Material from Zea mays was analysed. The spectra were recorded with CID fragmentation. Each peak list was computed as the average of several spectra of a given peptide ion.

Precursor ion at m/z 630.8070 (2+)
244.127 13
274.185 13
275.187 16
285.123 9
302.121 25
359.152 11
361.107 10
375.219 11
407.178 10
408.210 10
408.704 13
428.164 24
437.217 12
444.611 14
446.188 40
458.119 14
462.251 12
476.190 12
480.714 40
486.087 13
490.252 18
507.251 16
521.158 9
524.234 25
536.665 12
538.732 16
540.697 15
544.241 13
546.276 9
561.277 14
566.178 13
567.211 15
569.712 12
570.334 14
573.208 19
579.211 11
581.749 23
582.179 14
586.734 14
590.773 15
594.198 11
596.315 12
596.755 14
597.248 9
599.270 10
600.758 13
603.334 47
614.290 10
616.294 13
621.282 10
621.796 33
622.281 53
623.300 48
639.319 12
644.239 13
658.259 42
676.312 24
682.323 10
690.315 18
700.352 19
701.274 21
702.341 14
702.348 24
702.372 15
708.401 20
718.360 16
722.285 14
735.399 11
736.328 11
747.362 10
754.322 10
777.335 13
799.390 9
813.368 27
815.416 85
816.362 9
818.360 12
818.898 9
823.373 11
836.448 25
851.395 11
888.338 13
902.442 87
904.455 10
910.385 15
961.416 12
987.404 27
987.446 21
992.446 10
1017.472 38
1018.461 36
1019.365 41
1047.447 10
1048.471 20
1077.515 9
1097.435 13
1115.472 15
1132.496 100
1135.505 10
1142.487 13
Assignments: 274.185 -> y2, 490.252 -> y4, 603.334 -> y5, 718.360 -> y6, 815.416 -> y7, 408.210 -> y7++, 902.442 -> y8, 1017.472 -> y9, 1132.496 -> y10, 244.127 -> b2, 359.152 -> b3, 446.188 -> b4, 658.259 -> b6, 987.404 -> b9, 700.352 -> y6-H2O, 1115.472 -> y10-NH3, 428.164 -> b4-H2O, 754.322 -> b7-NH3, 621.796 -> precursor-H2O++, 622.281 -> precursor-NH3++, 1018.461 -> y9 13C
Peptide candidates:
* KDDSPDLSEVR: confident, 99%
Molecular formula: C51H85N15O22
Explained intensity: 38%